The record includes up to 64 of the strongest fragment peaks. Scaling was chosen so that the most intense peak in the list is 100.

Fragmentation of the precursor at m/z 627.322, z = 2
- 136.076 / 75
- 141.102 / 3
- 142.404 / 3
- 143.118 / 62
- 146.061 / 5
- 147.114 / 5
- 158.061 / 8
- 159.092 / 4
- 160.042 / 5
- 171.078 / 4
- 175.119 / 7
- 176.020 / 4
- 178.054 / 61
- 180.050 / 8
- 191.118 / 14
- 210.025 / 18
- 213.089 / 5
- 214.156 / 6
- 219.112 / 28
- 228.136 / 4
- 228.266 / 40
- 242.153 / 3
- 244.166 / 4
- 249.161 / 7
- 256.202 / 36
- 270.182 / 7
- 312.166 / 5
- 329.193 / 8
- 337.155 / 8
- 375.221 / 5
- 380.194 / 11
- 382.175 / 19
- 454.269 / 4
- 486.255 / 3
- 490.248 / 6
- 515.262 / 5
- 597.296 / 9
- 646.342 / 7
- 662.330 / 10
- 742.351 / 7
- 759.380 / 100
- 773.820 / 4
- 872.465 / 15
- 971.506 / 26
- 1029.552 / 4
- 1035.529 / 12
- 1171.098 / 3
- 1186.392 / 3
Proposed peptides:
1. FAYLPFGEGPR	0.99
Modifications: none | Chemical formula: C61H84N14O15 | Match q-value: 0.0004
Matched peaks: 136.076 immonium Y, 175.119 y1, 191.118 a2, 219.112 b2, 312.166 y3-NH3, 329.193 y3, 380.194 y7++, 382.175 b3, 515.262 y5, 662.330 y6, 742.351 y7-NH3, 759.380 y7, 872.465 y8, 1035.529 y9

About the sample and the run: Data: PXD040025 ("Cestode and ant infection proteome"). In terms of species, the sample is from Temnothorax nylanderi. The proteins underwent trypsin digestion. Acquisition: HCD on Q Exactive HF.